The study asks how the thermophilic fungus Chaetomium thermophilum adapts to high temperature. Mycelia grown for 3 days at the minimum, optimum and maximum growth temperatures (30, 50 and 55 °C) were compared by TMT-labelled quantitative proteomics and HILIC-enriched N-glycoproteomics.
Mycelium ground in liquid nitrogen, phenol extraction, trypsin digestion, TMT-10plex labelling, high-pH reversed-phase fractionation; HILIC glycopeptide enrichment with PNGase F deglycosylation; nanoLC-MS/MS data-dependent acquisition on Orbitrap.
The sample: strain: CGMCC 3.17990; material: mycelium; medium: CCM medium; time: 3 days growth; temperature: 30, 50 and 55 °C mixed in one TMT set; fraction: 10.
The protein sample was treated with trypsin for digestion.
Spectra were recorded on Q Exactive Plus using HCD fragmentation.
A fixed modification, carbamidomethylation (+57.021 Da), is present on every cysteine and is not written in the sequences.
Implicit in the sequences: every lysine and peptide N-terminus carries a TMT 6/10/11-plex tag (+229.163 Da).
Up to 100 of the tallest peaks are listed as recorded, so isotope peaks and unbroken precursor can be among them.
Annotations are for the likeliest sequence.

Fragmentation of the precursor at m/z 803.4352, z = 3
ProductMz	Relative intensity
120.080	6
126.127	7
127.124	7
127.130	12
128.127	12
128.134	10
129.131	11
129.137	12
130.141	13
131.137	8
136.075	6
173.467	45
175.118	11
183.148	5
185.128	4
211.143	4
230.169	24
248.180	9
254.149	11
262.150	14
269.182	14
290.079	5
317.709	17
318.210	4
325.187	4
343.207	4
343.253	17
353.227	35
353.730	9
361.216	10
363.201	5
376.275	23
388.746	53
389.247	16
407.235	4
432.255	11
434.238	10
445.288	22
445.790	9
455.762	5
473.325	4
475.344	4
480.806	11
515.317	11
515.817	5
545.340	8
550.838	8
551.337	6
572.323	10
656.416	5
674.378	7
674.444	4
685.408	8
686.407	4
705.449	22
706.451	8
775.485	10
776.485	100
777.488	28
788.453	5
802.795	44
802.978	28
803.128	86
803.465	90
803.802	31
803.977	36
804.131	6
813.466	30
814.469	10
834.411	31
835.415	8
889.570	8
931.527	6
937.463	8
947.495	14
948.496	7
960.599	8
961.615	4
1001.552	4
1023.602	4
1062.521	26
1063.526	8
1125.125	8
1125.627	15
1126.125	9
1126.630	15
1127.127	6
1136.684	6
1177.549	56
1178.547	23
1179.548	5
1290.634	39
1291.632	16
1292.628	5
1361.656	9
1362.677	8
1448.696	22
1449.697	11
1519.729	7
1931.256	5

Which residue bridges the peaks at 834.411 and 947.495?
Spacing 113.084 -> leucine or isoleucine (L/I), residue mass 113.084.

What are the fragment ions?
175.118,y1
262.150,y2
361.216,y3
432.255,y4
545.340,y5
674.378,y6
834.411,y7
947.495,y8
1062.521,y9
1177.549,y10
1290.634,y11
1361.656,y12
1448.696,y13
1519.729,y14
343.253,b1
705.449,b5
776.485,b6
889.570,b7
960.599,b8
343.207,y3-H2O
185.128,int(AL)
290.079,int(CE)
363.201,int(PPPA)
434.238,int(PPPAA)
230.169,intact tag
126.127,tag reporter
127.124,tag reporter
127.130,tag reporter
128.127,tag reporter
128.134,tag reporter
129.131,tag reporter
129.137,tag reporter
130.141,tag reporter
131.137,tag reporter
706.451,b5 isotope
777.488,b6 isotope
835.415,y7 isotope
948.496,y8 isotope
1063.526,y9 isotope
1178.547,y10 isotope
1179.548,y10 2nd isotope
1291.632,y11 isotope
1292.628,y11 2nd isotope
1449.697,y13 isotope

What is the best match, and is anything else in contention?
LPPPAALASAIDDICELAVSR, 99%

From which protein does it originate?
Proline dehydrogenase (CTHT_0074640, G0SI62, Chaetomium thermophilum), residues 130 to 150.

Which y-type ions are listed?
y1, y2, y3, y4, y5, y6, y7, y8, y9, y10, y11, y12, y13 and y14.